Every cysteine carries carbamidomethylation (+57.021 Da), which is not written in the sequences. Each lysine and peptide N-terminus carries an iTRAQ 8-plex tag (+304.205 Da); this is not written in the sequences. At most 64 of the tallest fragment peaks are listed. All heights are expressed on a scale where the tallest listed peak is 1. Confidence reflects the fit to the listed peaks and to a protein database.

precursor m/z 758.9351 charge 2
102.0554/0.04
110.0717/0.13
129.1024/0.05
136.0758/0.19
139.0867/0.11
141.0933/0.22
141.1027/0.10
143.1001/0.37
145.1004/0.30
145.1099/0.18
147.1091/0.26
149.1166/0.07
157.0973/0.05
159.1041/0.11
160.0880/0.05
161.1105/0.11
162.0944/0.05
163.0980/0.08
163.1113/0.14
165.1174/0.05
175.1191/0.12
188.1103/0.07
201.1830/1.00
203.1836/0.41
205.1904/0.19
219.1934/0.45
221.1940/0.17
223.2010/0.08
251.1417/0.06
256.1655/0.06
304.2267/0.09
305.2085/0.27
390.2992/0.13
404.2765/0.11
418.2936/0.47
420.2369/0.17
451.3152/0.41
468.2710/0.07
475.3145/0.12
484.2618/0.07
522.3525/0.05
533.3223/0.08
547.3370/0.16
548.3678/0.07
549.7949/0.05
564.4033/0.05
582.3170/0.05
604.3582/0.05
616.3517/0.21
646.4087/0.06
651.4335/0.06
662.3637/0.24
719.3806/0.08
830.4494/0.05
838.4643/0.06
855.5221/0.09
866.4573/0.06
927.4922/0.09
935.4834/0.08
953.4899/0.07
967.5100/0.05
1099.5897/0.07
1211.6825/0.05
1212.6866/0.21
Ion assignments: 418.2936: b1 | 451.3152: y1 | 662.3637: b3 | 547.3370: b2 | 390.2992: a1 | 855.5221: y5 | 935.4834: b6-H2O | 719.3806: b4 | 1099.5897: y7 | 953.4899: b6 | 651.4335: y3 | 866.4573: b5 | 564.4033: y2 | 102.0554: Imm-E
Peptide call: IEDGFSLK 90%
Error: -13.3 ppm
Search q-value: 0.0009

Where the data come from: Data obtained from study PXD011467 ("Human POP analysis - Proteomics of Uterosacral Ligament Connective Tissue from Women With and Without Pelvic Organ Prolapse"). The sample under study is from Homo sapiens. The study looks for proteins that differ in uterosacral ligament connective tissue between women with pelvic organ prolapse and control women. Tissue from four prolapse patients and four controls was labelled with iTRAQ, and the labelled samples were pooled and analysed together; candidates were checked by western blot. Sample details: material: uterosacral ligament connective tissue. Proteolysis: trypsin. These spectra were measured on Q Exactive.